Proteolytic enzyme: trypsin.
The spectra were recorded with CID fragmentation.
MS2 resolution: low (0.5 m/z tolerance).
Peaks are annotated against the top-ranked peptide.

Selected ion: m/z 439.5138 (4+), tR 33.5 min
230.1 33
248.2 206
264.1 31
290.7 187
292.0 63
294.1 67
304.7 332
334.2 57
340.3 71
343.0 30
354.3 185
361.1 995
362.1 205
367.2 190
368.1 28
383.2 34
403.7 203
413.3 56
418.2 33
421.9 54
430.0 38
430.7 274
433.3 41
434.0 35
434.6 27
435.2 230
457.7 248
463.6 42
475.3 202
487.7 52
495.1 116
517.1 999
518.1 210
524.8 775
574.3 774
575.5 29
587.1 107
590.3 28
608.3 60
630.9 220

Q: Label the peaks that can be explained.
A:
361.1 → y6++
418.2 → y7++
475.3 → y8++
524.8 → y9++
574.3 → y10++
630.9 → y11++
367.2 → b1
495.1 → b2
248.2 → b2++
608.3 → b3
304.7 → b3++
403.7 → b5++
590.3 → b3-H2O
354.3 → b4++ or y3-NH3
435.2 → precursor-H2O++++
368.1 → b1 iso1

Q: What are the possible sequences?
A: [TMT6plex]-HQLVVNNPPRPVR (prob. 0.99)

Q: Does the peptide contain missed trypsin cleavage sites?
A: Missed cleavages: none.

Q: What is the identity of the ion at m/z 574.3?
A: Peak m/z 574.3 -> y10++: the last 10 residues (VVNNPPRPVR), charge 2+.

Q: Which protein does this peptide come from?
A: Protein O-mannosyl-transferase 1 (Pomt1, Q8R2R1), residues 384 to 396.